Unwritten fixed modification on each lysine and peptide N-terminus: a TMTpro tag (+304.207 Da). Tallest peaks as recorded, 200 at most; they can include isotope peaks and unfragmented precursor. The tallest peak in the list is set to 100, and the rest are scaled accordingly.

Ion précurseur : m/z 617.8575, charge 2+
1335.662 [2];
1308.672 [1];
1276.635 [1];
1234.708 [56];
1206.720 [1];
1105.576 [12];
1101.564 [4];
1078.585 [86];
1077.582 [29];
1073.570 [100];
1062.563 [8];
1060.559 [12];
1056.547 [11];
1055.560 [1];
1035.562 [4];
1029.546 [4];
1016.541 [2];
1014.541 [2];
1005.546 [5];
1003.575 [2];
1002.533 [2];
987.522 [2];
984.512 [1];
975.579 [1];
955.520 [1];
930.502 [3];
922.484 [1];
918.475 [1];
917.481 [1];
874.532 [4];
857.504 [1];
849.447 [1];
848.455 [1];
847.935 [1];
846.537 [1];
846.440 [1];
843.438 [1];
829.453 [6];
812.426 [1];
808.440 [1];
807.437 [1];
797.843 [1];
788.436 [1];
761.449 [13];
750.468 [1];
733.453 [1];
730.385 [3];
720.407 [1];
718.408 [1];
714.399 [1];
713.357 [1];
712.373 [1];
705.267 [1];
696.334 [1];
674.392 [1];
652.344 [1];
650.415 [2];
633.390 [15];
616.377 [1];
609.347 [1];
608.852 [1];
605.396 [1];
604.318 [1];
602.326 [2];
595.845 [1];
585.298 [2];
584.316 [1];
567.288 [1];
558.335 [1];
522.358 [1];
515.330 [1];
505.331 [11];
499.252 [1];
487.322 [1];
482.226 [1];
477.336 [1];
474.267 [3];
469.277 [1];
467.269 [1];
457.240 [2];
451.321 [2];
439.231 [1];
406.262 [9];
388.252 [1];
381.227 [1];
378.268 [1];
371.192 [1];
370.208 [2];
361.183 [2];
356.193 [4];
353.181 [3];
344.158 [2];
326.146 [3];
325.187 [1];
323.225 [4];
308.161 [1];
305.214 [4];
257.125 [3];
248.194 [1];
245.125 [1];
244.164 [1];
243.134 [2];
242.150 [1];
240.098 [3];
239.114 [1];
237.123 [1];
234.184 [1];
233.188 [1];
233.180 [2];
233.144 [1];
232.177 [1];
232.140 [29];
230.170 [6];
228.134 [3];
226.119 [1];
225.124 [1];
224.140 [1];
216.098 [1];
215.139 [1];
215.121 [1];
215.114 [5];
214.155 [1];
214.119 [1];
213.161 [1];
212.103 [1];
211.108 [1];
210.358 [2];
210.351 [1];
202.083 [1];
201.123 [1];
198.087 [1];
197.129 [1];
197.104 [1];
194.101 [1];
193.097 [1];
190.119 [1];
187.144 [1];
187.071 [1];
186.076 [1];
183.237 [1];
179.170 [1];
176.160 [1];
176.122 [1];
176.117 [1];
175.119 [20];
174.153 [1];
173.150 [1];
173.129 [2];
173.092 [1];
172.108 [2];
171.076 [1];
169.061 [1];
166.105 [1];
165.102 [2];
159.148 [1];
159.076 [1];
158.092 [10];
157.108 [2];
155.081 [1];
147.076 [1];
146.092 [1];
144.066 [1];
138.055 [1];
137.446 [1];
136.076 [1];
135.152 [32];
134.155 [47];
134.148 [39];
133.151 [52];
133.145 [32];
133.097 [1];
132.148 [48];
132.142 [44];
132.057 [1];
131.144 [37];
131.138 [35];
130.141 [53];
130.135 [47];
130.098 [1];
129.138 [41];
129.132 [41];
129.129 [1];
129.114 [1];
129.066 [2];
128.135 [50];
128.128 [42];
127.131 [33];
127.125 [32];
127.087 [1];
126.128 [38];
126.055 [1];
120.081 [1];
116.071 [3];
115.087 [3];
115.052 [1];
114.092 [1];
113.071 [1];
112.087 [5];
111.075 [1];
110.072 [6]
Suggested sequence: TVQQLEGR
ID confidence: very high, 99%
Calculated mass: 1233.7002 Da; Precursor error: +0.2 ppm; Bond coverage: 7 of 7; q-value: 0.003; From protein: Fatty acid-binding protein 5 (FABP5, Q01469); Residues: 3-10; Protein's organism: Homo sapiens; Cleavage: one end was not made by the enzyme; Order not shown by the fragments: none
Annotation:
112.087	imm(R-NH3)
126.128	reporter
127.125	reporter
127.131	reporter
128.128	reporter
128.135	reporter
129.114	imm(R)
129.129	reporter
129.132	reporter
129.138	reporter
130.135	reporter
130.141	reporter
131.138	reporter
131.144	reporter
132.142	reporter
132.148	reporter
133.145	reporter
133.151	reporter
134.148	reporter
134.155	reporter
135.152	reporter
157.108	y1-H2O
158.092	y1-NH3
175.119	y1
176.122	y1 M+1
215.114	y2-NH3
232.140	y2
233.144	y2 M+1
305.214	tag ion
344.158	y3-NH3
353.181	int(QLE-H2O)
356.193	int(VQQ)
361.183	y3
370.208	int(QQL)
371.192	int(QLE)
378.268	a1
406.262	b1
457.240	y4-NH3
469.277	int(VQQL)
474.267	y4
477.336	a2
487.322	b2-H2O
499.252	int(QQLE)
505.331	b2
584.316	y5-H2O
585.298	y5-NH3
602.326	y5
605.396	a3
608.852	p-H2O²⁺
633.390	b3
712.373	y6-H2O
713.357	y6-NH3
730.385	y6
733.453	a4
761.449	b4
812.426	y7-NH3
829.453	y7
846.537	a5
857.504	b5-NH3
874.532	b5
975.579	a6
1003.575	b6
1234.708	p

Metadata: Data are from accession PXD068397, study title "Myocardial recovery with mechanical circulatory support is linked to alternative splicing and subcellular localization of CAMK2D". The sample derives from Homo sapiens. Digest: trypsin. The instrument used was Q Exactive HF-X. Charge deconvolution was applied to those fragments whose charge was readable.